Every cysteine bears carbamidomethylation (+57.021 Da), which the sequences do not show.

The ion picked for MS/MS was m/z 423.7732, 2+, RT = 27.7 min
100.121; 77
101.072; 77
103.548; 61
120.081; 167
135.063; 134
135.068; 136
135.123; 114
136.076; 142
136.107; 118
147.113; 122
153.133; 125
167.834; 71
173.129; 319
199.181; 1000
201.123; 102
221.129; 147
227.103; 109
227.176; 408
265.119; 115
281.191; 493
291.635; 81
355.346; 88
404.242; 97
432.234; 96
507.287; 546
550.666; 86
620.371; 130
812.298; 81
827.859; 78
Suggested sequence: IILPEGAK(+6)
Confidence: secure, 99%
Elemental formula: C33[13C]6H69N9O11; Monoisotopic mass: 845.5318 Da; Precursor mass error: +0.1 ppm; Intensity explained: 57%; Bonds covered: 4 of 7; Protein's organism: Mus musculus; Observed mass: 845.532 Da; Residues the ladder does not order: P4-E5, G6-A7
Fragment matches:
ion	m/z
y1-18	135.123
y1-17	136.107
y1	153.133
a2	199.181
internal PE	227.103
b2	227.176
y3	281.191
y5	507.287
y6	620.371

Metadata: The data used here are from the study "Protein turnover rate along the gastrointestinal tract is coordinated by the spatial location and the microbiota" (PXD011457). Organism(s): Mus musculus. Conditions of this sample: treatment: germ-free. The proteins underwent trypsin digestion. Peptide fragmentation: HCD.